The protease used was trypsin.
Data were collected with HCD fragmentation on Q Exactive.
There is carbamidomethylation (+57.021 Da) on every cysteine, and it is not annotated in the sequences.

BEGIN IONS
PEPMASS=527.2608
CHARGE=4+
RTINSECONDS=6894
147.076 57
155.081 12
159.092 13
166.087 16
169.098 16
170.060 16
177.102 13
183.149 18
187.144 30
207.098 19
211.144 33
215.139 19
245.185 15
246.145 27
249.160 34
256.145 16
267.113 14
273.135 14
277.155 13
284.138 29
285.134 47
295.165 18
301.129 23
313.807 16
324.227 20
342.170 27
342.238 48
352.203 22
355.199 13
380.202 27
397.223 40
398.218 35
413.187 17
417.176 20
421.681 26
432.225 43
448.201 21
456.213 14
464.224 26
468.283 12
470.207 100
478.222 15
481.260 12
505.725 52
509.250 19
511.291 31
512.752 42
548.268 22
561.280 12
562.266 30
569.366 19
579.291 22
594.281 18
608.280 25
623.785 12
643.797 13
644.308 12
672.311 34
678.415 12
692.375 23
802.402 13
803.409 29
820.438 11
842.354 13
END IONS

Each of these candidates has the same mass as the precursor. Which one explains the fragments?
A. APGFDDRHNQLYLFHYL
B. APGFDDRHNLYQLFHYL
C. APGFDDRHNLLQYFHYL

B, sequence APGFDDRHNLYQLFHYL. Matched b and y ions per candidate: 6 for A, 9 for B and 6 for C.

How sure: near certain
Annotation:
* 295.165 = y2
* 432.225 = y3
* 579.291 = y4
* 692.375 = y5
* 820.438 = y6
* 169.098 = b2
* 505.725 = b9^2
* 562.266 = b10^2
* 643.797 = b11^2
* 277.155 = y2-H2O
* 561.280 = y4-H2O
* 803.409 = y6-NH3
* 470.207 = b5-H2O
* 398.218 = int(LFH)
* 417.176 = int(PGFD)
* 448.201 = int(FHY)